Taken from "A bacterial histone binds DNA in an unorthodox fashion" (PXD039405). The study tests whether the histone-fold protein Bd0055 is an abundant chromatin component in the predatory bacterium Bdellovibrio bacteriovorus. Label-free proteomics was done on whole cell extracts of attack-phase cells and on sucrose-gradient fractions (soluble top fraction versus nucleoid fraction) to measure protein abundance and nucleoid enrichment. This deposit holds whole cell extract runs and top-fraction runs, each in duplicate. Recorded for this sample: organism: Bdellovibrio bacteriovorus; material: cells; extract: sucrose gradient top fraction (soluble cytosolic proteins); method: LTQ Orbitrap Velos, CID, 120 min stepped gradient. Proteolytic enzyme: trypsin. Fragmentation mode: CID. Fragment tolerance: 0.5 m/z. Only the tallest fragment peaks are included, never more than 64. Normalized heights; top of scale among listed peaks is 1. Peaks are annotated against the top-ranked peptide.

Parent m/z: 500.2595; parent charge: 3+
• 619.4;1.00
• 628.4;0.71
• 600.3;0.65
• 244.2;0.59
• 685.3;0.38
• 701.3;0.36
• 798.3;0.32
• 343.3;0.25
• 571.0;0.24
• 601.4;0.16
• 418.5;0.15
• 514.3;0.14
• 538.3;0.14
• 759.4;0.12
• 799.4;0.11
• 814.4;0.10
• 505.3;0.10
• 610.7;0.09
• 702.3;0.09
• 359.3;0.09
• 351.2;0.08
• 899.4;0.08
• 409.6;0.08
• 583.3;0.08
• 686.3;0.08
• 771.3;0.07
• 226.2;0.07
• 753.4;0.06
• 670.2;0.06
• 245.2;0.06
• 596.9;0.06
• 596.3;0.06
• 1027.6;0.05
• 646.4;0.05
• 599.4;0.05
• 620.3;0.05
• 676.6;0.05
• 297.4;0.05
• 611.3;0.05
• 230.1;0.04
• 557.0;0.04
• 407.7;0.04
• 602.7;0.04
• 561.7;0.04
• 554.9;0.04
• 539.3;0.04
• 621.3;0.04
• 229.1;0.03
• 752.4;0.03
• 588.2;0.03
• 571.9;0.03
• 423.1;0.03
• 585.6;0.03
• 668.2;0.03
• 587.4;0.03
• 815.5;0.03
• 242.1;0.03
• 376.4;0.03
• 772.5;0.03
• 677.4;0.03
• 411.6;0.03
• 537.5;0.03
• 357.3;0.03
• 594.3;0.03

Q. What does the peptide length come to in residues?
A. It has 12 residues.

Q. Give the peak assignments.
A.
244.2	y2
359.3	y3
600.3	y5
701.3	y6
351.2	y6^2
814.4	y7
407.7	y7^2
554.9	y9^2
538.3	b4
685.3	b5
343.3	b5^2
798.3	b6
899.4	b7
1027.6	b8
514.3	b8^2
571.0	b9^2
628.4	b10^2
226.2	y2-H2O
583.3	y5-NH3
505.3	b8-H2O^2
619.4	b10-H2O^2
539.3	b4+i
601.4	y5+i
686.3	b5+i
702.3	y6+i
799.4	b6+i
815.5	y7+i

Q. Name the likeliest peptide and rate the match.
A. KFDFM(+15.99)ITQLDPK (prob. 99%)

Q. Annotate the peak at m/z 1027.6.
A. The peak at m/z 1027.6 is b8: the first 8 residues (KFDFMITQ), charge 1+.

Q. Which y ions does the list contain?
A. y2, y3, y5, y6, y7 and y9.